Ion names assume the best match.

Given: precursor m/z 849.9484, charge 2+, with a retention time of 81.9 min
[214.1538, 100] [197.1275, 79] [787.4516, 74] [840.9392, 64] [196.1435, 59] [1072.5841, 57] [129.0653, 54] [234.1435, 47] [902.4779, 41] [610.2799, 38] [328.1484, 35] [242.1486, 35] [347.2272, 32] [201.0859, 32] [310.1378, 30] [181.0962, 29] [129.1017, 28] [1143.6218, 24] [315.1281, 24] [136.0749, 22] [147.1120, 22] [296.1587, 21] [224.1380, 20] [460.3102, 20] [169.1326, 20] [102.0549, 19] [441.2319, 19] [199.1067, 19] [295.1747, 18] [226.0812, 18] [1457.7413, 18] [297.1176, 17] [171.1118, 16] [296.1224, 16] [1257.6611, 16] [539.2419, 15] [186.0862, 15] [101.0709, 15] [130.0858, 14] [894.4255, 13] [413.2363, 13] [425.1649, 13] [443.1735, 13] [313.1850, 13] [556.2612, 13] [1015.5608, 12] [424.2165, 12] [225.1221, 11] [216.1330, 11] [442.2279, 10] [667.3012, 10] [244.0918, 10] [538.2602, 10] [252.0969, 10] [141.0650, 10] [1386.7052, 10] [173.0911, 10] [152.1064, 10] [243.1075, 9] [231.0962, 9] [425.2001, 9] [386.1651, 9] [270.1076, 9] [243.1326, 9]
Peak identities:
* 147.1120 = y1+
* 234.1435 = y2+
* 347.2272 = y3+
* 460.3102 = y4+
* 787.4516 = y7+
* 902.4779 = y8+
* 1015.5608 = y9+
* 1072.5841 = y10+
* 1143.6218 = y11+
* 1257.6611 = y12+
* 1386.7052 = y13+
* 1457.7413 = y14+
* 242.1486 = b2+
* 313.1850 = b3+
* 442.2279 = b4+
* 129.1017 = y1-H2O+
* 130.0858 = y1-NH3+
* 216.1330 = y2-H2O+
* 224.1380 = b2-H2O+
* 225.1221 = b2-NH3+
* 295.1747 = b3-H2O+
* 296.1587 = b3-NH3+
* 424.2165 = b4-H2O+
* 425.2001 = b4-NH3+
* 538.2602 = b5-H2O+
* 539.2419 = b5-NH3+
* 610.2799 = b6-NH3+
* 667.3012 = b7-NH3+
* 894.4255 = b9-H2O+
* 101.0709 = a1+
* 214.1538 = a2+
* 840.9392 = parent-H2O++
* 129.0653 = int. AG
* 171.1118 = int. GL
* 173.0911 = int. AE-CO
* 181.0962 = int. PT-H2O
* 186.0862 = int. NA
* 199.1067 = int. PT
* 201.0859 = int. AE
* 226.0812 = int. EN-H2O
* 231.0962 = int. TE
* 243.1075 = int. NAG
* 243.1326 = int. EI
* 244.0918 = int. EN
* 297.1176 = int. AEN-H2O
* 310.1378 = int. PTE-H2O
* 315.1281 = int. AEN
* 328.1484 = int. PTE
* 386.1651 = int. AENA
* 441.2319 = int. PTEI
* 443.1735 = int. DPTE
* 102.0549 = imm. E
Best hit: QIAENAGLDPTEILSK (99%)
Calculated monoisotopic mass: 1697.8836 Da; Error: -0.8 ppm; Matched intensity: 82%; Cleavages seen: 12 of 15; Protein: T-complex protein 1 subunit theta (bma-cct-8, A0A0J9Y538); Residues: 451-466; Stretches of unproven order: Q1-I2, P10-E12

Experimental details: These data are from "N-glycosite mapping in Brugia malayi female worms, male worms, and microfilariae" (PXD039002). The analysed material came from Brugia malayi. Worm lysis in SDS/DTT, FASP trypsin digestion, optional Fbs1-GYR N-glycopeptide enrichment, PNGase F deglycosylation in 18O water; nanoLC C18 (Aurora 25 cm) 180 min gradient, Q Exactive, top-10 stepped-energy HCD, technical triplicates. Sample conditions: material: microfilariae; time: microfilariae; treatment: PNGase F deglycosylation in 18O water; extract: total tryptic peptides (no enrichment). The digesting enzyme was trypsin. Fragmentation by HCD; spectra measured on Q Exactive.